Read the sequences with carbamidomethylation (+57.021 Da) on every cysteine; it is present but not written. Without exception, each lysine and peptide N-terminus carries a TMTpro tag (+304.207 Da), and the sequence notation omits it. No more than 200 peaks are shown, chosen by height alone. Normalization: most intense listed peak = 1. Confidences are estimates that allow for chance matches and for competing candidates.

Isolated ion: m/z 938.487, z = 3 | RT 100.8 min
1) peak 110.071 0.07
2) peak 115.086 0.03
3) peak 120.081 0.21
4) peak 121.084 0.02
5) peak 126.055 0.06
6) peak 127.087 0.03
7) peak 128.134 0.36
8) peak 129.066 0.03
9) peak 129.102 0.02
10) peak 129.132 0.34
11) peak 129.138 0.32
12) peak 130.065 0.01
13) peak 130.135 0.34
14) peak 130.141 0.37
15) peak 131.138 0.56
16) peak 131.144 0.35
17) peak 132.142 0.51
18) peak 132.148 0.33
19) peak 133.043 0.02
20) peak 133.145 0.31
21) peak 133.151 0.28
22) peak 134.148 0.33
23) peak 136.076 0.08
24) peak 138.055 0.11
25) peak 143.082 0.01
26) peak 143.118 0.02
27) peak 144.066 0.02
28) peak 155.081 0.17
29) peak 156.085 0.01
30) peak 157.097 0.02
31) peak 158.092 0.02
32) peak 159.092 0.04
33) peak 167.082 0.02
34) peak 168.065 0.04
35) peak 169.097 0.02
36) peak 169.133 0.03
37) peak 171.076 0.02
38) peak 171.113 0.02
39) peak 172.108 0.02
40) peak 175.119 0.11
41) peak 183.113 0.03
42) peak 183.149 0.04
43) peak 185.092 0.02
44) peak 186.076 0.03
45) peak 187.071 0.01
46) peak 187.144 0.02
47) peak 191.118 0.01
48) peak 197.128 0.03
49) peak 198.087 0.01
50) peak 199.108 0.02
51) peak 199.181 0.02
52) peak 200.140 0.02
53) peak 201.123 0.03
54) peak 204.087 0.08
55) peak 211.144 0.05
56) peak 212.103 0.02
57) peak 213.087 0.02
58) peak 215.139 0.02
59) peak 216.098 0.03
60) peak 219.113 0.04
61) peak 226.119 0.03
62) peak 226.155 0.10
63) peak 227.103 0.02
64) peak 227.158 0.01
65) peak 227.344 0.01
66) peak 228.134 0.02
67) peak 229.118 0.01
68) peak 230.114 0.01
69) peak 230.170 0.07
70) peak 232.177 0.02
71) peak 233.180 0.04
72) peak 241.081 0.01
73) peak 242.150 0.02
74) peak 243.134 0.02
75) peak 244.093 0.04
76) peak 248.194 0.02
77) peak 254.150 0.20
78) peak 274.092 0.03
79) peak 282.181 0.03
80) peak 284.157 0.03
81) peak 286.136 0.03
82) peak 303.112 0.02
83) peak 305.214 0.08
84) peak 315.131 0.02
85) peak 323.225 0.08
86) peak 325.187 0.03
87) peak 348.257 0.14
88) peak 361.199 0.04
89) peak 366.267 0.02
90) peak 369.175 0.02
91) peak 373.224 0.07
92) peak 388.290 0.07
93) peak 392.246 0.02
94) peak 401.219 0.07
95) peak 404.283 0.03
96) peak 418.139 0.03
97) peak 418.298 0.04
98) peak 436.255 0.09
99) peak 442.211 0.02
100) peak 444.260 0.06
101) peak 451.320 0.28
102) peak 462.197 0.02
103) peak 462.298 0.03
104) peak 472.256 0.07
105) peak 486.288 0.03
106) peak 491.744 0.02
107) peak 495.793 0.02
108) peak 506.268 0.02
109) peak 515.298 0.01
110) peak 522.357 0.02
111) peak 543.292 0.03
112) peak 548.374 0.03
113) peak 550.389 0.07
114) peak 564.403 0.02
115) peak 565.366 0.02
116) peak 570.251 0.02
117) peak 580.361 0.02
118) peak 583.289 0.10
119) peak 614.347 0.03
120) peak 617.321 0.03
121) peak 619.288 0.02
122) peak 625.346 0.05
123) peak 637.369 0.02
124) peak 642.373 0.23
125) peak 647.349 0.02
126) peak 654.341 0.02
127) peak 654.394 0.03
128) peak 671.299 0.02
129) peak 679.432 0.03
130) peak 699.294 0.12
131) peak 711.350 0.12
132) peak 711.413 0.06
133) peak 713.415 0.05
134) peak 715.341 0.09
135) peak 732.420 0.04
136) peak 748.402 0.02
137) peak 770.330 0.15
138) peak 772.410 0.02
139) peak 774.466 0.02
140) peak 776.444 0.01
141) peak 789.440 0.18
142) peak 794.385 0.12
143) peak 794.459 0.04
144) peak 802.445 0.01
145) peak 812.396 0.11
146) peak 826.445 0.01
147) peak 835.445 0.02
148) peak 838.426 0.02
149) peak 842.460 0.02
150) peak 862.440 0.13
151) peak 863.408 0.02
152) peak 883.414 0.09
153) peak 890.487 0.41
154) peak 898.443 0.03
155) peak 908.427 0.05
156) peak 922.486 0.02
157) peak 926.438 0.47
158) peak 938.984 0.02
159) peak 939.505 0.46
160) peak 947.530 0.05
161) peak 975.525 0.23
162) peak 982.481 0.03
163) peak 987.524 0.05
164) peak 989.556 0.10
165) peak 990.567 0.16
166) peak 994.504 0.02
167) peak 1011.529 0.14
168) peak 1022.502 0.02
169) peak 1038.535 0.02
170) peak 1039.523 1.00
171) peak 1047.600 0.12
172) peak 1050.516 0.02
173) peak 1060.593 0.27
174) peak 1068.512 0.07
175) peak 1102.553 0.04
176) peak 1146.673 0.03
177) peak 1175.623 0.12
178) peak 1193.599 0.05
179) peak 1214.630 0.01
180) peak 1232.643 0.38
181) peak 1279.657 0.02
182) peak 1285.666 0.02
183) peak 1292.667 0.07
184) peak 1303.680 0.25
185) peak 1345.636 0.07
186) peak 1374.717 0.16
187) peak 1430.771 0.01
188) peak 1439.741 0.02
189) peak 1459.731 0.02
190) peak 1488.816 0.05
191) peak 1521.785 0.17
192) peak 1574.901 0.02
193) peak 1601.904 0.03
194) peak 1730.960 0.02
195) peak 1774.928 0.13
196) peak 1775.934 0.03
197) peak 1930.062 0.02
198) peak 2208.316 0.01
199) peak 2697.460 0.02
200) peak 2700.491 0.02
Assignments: y1 = 175.119; y2 = 361.199; y5 = 642.373; y6 = 789.440; y7 = 890.487; y8 = 989.556; y9 = 1060.593; y10 = 1175.623; y11 = 1232.643; y12 = 1303.680; y13 = 1374.717; y14 = 1521.785; y17 = 1774.928; b1 = 436.255; b2 = 583.289; b3 = 711.350; b4 = 812.396; b5 = 926.438; b6 = 1039.523; b8 = 1193.599; b9 = 1292.667; b10 = 1439.741; y1-NH3 = 158.092; y5-NH3 = 625.346; y6-NH3 = 772.410; y11-H2O = 1214.630; y12-H2O = 1285.666; b3-CH4SO = 647.349; b4-CH4SO = 748.402; b4-H2O = 794.385; b5-CH4SO = 862.440; b5-H2O = 908.427; b6-CH4SO = 975.525; b6-NH3 = 1022.502; a5 = 898.443; a6 = 1011.529; int. AA-CO = 115.086; int. PG-CO = 127.087; int. AG = 129.066; int. GV-CO = 129.102; int. AA = 143.082; int. AV-CO = 143.118; int. PG = 155.081; int. GV = 157.097; int. AV = 171.113; int. VT-H2O = 183.113; int. IP-CO = 183.149; int. DA = 187.071; int. FA-CO = 191.118; int. TN-H2O = 198.087; int. NI-CO = 200.140; int. VT = 201.123; int. IP = 211.144; int. QT-H2O = 212.103; int. TN = 216.098; int. FA = 219.113; int. NI = 228.134; int. QT = 230.114; int. AGD = 244.093; int. PGV = 254.150; int. PLA = 282.181; int. AAGD = 315.131; int. NIP = 325.187; int. PGVF = 401.219; int. PGVFA = 472.256; int. PGVFAA = 543.292; imm(F) = 120.081; imm(W) = 159.092; whole tag = 305.214; reporter = 128.134; reporter = 129.132; reporter = 129.138; reporter = 130.135; reporter = 130.141; reporter = 131.138; reporter = 131.144; reporter = 132.142; reporter = 132.148; reporter = 133.145; reporter = 133.151; reporter = 134.148; imm(F) isotope = 121.084; int. PG isotope = 156.085; y17 isotope = 1775.934
Match: MM(+15.99)QTNIPGVFAAGDAVTFPLAWR (strong)
Mods: oxidation on M2 | Elemental formula: C122[13C]7H198N30[15N]2O34S2 | Bond coverage: 19 of 22 | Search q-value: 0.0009 | Species: Rattus norvegicus | Precursor neutral mass: 2812.439 Da

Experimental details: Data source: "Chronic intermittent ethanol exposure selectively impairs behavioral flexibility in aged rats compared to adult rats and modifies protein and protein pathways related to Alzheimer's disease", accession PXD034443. Organism of origin: Rattus norvegicus. The sample: material: hippocampus; time: aged (70 weeks old at start); tmt mix: ethanol gavage and water gavage rats; fraction: 19. Digest: trypsin. Instrument for these spectra: Q Exactive HF.